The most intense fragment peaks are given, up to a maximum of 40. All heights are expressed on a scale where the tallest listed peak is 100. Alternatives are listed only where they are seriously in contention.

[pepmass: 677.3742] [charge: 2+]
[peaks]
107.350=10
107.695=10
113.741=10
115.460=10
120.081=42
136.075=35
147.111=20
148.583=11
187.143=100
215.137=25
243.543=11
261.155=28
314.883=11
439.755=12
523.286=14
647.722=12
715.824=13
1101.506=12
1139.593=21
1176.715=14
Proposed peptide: TLNEFLIYVNK, highly likely
Modifications: none | Monoisotopic mass: 1352.7340 Da | Precursor mass error: -0.1 ppm | Backbone bonds with an ion: 4 of 10 | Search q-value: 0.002 | Measured neutral mass: 1352.734 Da | Residues whose order the peaks leave open: T1-L2, N3-I7, Y8-V9
Assignments:
- 187.143: a2
- 120.081: imm(F)
- 136.075: imm(Y)
- 261.155: y2
- 215.137: b2
- 1139.593: y9
- 147.111: y1
- 523.286: y4

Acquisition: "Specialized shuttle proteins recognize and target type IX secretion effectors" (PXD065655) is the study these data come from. Species of origin: Flavobacterium johnsoniae. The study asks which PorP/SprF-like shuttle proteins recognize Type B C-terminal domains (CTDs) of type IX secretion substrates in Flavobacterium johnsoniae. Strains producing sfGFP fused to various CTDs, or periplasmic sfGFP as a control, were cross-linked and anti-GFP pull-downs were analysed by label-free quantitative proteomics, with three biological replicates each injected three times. Recorded for this sample: strain: CJ1827 (streptomycin-resistant derivative of ATCC 17061); material: cell lysate; medium: Casitone Yeast Extract (CYE); extract: anti-GFP co-immunoprecipitation after DSSO cross-linking. Proteins were proteolysed with trypsin. Acquired on Q Exactive Plus. Where isotope peaks gave a fragment's charge, it was converted to its singly charged m/z.